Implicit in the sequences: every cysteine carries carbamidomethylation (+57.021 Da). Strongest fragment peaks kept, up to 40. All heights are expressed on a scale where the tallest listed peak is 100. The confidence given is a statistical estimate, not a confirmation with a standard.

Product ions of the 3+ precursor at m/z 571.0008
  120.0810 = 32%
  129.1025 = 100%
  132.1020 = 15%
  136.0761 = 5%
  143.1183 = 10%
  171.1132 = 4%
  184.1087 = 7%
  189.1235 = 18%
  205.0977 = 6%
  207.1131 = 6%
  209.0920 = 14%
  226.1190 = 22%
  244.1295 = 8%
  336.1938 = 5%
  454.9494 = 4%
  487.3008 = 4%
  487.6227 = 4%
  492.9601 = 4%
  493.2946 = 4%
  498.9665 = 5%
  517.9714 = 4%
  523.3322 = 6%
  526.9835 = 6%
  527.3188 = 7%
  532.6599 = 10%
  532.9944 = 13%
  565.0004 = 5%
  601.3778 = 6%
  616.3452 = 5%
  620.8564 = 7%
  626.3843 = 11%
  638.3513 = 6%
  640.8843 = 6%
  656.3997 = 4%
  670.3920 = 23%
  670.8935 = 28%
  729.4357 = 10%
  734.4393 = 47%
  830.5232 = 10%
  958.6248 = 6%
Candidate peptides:
1) DKKVLRGYLKSSFGL	0.99
Elemental formula: C79H131N21O21 | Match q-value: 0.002 | Precursor neutral mass: 1709.981 Da | Stretches of unproven order: L5-L9
Interpreted peaks: 132.1020 is y1 | 189.1235 is y2 | 336.1938 is y3 | 638.3513 is y6 | 620.8564 is y11^2+ | 670.3920 is y12^2+ | 734.4393 is y13^2+ | 532.6599 is y14^3+ | 244.1295 is b2 | 601.3778 is b10^2+ | 171.1132 is y2-H2O | 226.1190 is b2-H2O | 565.0004 is precursor-H2O^3+ | 205.0977 is internal FG | 120.0810 is immonium F | 136.0761 is immonium Y | 532.9944 is y14^3+ 13C | 670.8935 is y12^2+ 13C

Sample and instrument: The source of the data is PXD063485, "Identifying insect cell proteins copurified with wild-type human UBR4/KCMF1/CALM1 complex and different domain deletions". Sample species: Trichoplusia ni. Sample details: strain: High Five cells; material: purified recombinant human UBR4/KCMF1/CALM1 complex with copurified insect proteins; extract: HisTrap affinity and size-exclusion purification. The enzyme used for digestion was Asp-N. Peptides were fragmented with HCD and the spectra were recorded on Orbitrap Exploris 480.